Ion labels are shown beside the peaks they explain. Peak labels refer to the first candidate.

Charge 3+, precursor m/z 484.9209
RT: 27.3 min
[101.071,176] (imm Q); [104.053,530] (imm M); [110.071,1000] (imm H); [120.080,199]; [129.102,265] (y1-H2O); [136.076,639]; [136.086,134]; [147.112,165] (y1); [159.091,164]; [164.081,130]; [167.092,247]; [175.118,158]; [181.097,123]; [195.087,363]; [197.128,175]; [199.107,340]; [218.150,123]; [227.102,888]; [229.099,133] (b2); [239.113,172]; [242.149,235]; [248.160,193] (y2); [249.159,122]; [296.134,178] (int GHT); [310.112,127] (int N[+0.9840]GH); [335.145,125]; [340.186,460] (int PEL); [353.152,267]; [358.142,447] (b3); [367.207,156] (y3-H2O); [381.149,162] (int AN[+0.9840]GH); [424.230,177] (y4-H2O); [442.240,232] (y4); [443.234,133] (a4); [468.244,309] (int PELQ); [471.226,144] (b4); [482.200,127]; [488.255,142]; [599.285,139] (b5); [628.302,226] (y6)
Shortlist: {"MPELQLIAN[+0.9840]GHTK": "99%"}
PTMs: deamidation on N9; Calculated monoisotopic mass: 1451.7443 Da; Precursor error: -2.3 ppm; Protein match: Solute carrier family 12 member 3 (SLC12A3, P55017); Measured neutral mass: 1451.741 Da; Residues the ladder does not order: M1-P2, A8-N9, G10-H11

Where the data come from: Material from Homo sapiens was analysed. Recorded for this sample: material: urinary exosomes. The proteins had been digested by trypsin. Fragmentation type: HCD.